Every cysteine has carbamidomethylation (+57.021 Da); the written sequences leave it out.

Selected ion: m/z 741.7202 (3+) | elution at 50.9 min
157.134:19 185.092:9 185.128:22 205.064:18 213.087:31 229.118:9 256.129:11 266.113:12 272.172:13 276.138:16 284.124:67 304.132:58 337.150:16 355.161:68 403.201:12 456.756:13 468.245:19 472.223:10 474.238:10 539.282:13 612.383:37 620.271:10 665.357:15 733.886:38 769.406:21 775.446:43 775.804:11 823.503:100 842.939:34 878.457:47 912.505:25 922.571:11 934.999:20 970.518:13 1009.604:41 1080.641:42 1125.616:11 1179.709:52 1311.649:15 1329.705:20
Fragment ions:
272.172  y_2+ +PR
612.383  y_6+
775.446  y_7+ +Y
912.505  y_8+ +H
456.756  y_8++
1125.616  y_10+ +NV
1329.705  y_12+ +GF
665.357  y_12++
733.886  y_13++ +H
769.406  y_14++ +A
842.939  y_15++ +F
878.457  y_16++ +A
934.999  y_17++ +L
970.518  y_18++ +A
213.087  b_2+ +(+26)-EG
284.124  b_3+ +A
355.161  b_4+ +A
468.245  b_5+ +L
539.282  b_6+ +A
1311.649  b_13+
266.113  b_3-H2O+
337.150  b_4-H2O+
185.092  a_2+
256.129  a_3+
157.134  internal-AL-CO
185.128  internal-AL
Peptide: (+26)-EGAALAFAHGFNVHYGAVIPR
Certainty: 85%
Modified residues: an acetaldehyde adduct on the N-terminus | Calculated monoisotopic mass: 2222.1385 Da | Precursor mass error: +0.1 ppm | Explained intensity: 62% | Bond coverage: 13 of 20 | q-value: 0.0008 | Taxon: Cupriavidus necator

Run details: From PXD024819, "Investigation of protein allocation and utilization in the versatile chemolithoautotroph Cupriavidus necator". The origin of the sample is Cupriavidus necator H16. Sample conditions: strain: H16 (DSM 428); genome: GCA_000009285.2; material: whole cells; setting: chemostat steady state; medium: minimal medium, ammonium limitation (fructose carbon source); dilution rate: 0.25 per hour. The protein sample was treated with trypsin for digestion. Acquired on Q Exactive HF with HCD.